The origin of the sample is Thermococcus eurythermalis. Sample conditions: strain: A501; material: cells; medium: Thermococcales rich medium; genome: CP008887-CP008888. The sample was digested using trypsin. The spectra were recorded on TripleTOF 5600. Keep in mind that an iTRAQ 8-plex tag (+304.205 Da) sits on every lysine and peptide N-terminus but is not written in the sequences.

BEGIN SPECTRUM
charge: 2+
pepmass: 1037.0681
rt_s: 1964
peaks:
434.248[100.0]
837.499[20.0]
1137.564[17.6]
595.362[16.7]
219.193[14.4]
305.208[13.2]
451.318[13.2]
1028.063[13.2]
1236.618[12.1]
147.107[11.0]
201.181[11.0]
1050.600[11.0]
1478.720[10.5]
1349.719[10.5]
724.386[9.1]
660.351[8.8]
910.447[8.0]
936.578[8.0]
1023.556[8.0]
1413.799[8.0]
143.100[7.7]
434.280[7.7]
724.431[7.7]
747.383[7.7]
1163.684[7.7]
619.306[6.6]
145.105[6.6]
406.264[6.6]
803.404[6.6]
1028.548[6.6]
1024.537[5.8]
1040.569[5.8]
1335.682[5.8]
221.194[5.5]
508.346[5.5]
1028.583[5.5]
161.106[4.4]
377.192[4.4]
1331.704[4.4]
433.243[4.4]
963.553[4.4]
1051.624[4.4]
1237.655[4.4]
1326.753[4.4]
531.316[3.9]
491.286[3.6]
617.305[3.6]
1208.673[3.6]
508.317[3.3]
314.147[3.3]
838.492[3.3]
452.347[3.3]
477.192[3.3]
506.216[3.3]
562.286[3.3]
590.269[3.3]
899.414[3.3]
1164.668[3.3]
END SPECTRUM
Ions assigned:
y1	451.318
y2	508.346
y3	595.362
y5	837.499
y6	936.578
y7	1050.600
y8	1163.684
y9	1326.753
y10	1413.799
b1	434.248
b2	531.316
b3	660.351
b4	747.383
b5	910.447
b7	1137.564
b8	1236.618
b9	1349.719
b9-H2O	1331.704
a1	406.264
parent-H2O 2+	1028.063
parent-NH3 2+	1028.548
Proposed sequence: EPESYLNVLESGK 0.99
Calculated mass: 2072.1251 Da
Error: -1.7 ppm
Explained intensity: 57%
Source protein: Glycosyltransferase (TEU_06005, A0A097QTW3)
Protein positions: 439-451
Organism: Thermococcus eurythermalis
Observed mass: 2072.122 Da
Residues whose order the peaks leave open: none